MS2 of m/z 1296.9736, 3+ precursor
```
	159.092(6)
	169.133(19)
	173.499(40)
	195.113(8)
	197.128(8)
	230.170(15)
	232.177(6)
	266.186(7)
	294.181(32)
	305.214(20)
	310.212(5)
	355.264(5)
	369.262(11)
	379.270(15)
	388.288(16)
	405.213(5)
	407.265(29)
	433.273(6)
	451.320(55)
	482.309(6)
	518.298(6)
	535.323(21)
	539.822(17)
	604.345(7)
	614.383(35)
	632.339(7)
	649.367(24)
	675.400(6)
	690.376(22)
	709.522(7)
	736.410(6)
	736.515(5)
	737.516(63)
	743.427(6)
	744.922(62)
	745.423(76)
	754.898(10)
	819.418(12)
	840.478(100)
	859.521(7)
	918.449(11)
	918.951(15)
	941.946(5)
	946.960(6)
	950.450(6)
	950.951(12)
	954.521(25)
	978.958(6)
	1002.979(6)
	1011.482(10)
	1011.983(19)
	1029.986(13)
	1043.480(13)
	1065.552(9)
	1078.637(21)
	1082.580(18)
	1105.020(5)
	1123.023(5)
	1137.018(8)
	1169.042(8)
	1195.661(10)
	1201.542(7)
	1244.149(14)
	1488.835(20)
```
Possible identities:
- (tmtpro)-K(tmtpro)PEDWDEEM(ox)DGEWEPPVIQNPEYK(tmtpro) | 99%
Modified residues: a TMTpro tag on the N-terminus, a TMTpro tag on K1, oxidation on M9 and a TMTpro tag on K24
Theoretical neutral mass: 3887.9022 Da
Matched intensity: 74%
Bond coverage: 17 of 23
Residues the ladder does not order: P2-E3, W5-D6, M9-D10, W13-E14, P15-V17
Assignments: 159.092 [imm(W)]; 169.133 [internal PV-CO]; 195.113 [internal PP]; 197.128 [internal PV]; 294.181 [internal PPV]; 305.214 [tag ion]; 310.212 [internal PVI]; 369.262 [b1++]; 407.265 [internal PPVI]; 451.320 [y1]; 482.309 [b3++]; 535.323 [internal PPVIQ]; 539.822 [b4++]; 614.383 [y2]; 649.367 [internal PPVIQN]; 690.376 [b6++]; 709.522 [a1]; 736.410 [y10-NH3++]; 737.516 [b1]; 743.427 [y3]; 744.922 [y10++]; 745.423 [y10++ iso1]; 754.898 [b7++]; 819.418 [b8++]; 840.478 [y4]; 950.450 [b10++]; 950.951 [b10++ iso1]; 954.521 [y5]; 978.958 [b11++]; 1043.480 [b12++]; 1065.552 [y6-NH3]; 1078.637 [b4]; 1082.580 [y6]; 1195.661 [y7]; 1488.835 [y10]

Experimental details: Organism of origin: Rattus norvegicus. Recorded for this sample: material: whole brain. Proteolysis was carried out with trypsin. The peptide ions were fragmented by HCD; the mass spectrometer was Orbitrap Fusion.